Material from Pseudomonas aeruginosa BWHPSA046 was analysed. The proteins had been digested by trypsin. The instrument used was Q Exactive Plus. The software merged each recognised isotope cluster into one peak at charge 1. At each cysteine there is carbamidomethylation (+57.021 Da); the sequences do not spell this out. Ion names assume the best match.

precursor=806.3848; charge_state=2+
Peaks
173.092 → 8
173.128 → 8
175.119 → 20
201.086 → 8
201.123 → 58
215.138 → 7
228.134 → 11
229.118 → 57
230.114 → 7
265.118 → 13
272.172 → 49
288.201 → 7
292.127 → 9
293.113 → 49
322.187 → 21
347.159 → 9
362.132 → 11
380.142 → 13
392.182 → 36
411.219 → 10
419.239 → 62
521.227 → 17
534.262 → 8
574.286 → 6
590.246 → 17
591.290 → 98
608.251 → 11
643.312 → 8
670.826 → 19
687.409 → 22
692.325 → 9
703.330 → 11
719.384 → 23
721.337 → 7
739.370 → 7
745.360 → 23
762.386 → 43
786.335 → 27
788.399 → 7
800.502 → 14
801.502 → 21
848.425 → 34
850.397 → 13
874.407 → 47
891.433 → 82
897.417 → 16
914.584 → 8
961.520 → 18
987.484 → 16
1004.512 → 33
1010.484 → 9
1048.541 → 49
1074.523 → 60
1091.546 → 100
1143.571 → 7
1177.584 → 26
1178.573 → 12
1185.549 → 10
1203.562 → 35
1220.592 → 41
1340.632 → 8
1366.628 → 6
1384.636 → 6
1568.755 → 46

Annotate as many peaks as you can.
175.119: y1 +R | 272.172: y2 +P | 419.239: y3 +F | 534.262: y4 +D | 591.290: y5 +G | 762.386: y6 +K[Carbamyl] | 891.433: y7 +E | 1004.512: y8 +I | 1091.546: y9 +S | 1220.592: y10 +E | 692.325: y11²⁺ +Y | 229.118: b2 +DL | 392.182: b3 +Y | 521.227: b4 +E | 608.251: b5 +S | 721.337: b6 +I | 850.397: b7 +E | 745.360: y6-NH3 | 874.407: y7-NH3 | 987.484: y8-NH3 | 1074.523: y9-NH3 | 1203.562: y10-NH3 | 1366.628: y11-NH3 | 590.246: b5-H2O | 703.330: b6-H2O | 201.123: a2 | 265.118: YE-CO internal | 293.113: YE internal | 362.132: YES-H2O internal | 380.142: YES internal

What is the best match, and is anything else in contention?
#1 DLYESIEK[Carbamyl]GDFPR (probable)

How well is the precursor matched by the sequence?
theoretical_mz=806.3861; error=-1.6 ppm.

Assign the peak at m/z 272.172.
Peak at m/z 272.172, assigned y2: the last 2 residues (PR), charge 1+.

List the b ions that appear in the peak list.
b2, b3, b4, b5, b6 and b7.